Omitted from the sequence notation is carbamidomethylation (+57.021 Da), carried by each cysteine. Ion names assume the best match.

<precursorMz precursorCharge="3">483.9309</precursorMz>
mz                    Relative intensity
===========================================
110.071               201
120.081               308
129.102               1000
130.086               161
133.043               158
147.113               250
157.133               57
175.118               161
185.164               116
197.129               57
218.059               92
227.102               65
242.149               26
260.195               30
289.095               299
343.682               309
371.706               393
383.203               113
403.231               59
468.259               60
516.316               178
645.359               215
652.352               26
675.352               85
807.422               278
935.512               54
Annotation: 147.113 = y1 +K, 260.195 = y2 +L, 807.422 = y7, 935.512 = y8 +K, 468.259 = y8++, 218.059 = b2 +CG, 289.095 = b3 +A, 129.102 = y1-H2O, 130.086 = y1-NH3, 133.043 = a1, 242.149 = int GAL, 120.081 = immonium F
Rank 1: CGALLKGDFDLLK, probability 99%
Mods: only the fixed ones
Formula: C65H108N16O19S
Theoretical neutral mass: 1448.7697 Da
Mass error: +0.8 ppm
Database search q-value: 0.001
Taxon: Pseudomonas putida
Order taken from the database: C1-G2, G7-L11

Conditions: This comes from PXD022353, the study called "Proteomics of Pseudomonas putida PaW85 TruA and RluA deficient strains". Sampled organism(s): Pseudomonas putida KT2440. Sample details: strain: PaW85 (KT2440 isogenic); material: whole cells; genotype: rluA deletion; medium: M9 glucose + casamino acids; time: mid-log phase. Digestion of the proteins employed trypsin. The peptides were measured on LTQ Orbitrap XL.